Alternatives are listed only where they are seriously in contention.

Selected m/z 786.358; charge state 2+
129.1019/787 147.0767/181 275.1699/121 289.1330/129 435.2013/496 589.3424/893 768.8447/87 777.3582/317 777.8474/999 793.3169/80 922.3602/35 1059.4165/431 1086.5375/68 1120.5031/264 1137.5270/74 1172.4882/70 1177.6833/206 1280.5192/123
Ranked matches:
1) QSLALHEGEGDC(cam)KQ: 0.99
Chemical formula: C63H102N20O25S
Calculated monoisotopic mass: 1570.7046 Da
Cleavages seen: 7 of 13
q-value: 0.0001
Species: Pseudomonas putida
Observed mass: 1570.701 Da
Order taken from the database: Q1-A4, G8-D11
Marked peaks: 147.0767: y1+; 275.1699: y2+; 289.1330: internal C(cam)K; 435.2013: y3+; 777.3582: precursor-H2O++; 777.8474: precursor-NH3++; 793.3169: y7+; 922.3602: y8+; 1059.4165: y9+; 1120.5031: b11-NH3+; 1137.5270: b11+; 1172.4882: y10+; 1280.5192: b12-NH3+

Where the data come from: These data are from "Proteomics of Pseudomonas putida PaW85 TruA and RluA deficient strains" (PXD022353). The sample was prepared from Pseudomonas putida KT2440. Experimental condition: strain: PaW85 (KT2440 isogenic); material: whole cells; genotype: truA deletion; medium: M9 glucose + casamino acids; time: mid-log phase. Enzyme: trypsin. Acquisition instrument: LTQ Orbitrap XL.